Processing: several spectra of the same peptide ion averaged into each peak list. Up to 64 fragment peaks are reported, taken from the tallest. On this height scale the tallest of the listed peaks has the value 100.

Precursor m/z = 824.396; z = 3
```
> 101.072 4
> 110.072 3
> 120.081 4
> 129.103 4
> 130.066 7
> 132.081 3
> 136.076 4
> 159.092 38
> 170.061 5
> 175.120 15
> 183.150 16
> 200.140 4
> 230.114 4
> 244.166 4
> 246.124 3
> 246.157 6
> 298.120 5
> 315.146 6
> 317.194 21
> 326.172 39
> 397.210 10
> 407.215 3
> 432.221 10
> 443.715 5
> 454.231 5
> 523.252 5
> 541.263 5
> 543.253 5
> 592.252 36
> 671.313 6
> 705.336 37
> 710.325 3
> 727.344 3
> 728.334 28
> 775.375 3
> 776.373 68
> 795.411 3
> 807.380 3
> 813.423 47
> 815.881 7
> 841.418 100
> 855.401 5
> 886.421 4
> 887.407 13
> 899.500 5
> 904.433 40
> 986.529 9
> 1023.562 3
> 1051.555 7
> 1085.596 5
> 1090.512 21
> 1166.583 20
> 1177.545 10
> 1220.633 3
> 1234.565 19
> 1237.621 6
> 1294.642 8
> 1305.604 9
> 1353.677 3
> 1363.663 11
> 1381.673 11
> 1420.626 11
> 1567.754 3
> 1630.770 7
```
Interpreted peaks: 175.120 y1 +R, 246.157 y2 +A, 317.194 y3 +A, 432.221 y4 +D, 592.252 y5 +C[+57.0215], 705.336 y6 +I, 776.373 y7 +A, 904.433 y8 +Q, 1090.512 y9 +W, 1177.545 y10 +S, 1234.565 y11 +G, 1305.604 y12 +A, 1420.626 y13 +D, 1630.770 y15 +PL, 815.881 y15 2+, 543.253 b4, 671.313 b5 +Q, 728.334 b6 +G, 841.418 b7 +I, 1051.555 b9 +PL, 1166.583 b10 +D, 1237.621 b11 +A, 1294.642 b12 +G, 1381.673 b13 +S, 1567.754 b14 +W, 886.421 y8-H2O, 887.407 y8-NH3, 443.715 y8-H2O 2+, 807.380 y15-NH3 2+, 710.325 b6-H2O, 1363.663 b13-H2O, 775.375 b14-H2O 2+, 813.423 a7, 1023.562 a9, 1353.677 a13, 315.146 internal WQ, 326.172 internal PLD, 397.210 internal PLDA, 454.231 internal PLDAG, 541.263 internal PLDAGS, 101.072 imm Q, 159.092 imm W
Proposed sequence: ERQEQGIPLDAGSWQAIC[+57.0215]DAAR
Chance of being right: 99%
Close rivals: n/a
Mods: carbamidomethylation on C18
Calculated mass: 2470.1659 Da
Intensity explained: 87%
Cleavages seen: 17 of 21

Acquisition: In terms of species, the sample is from Escherichia coli. Dissociation method: HCD.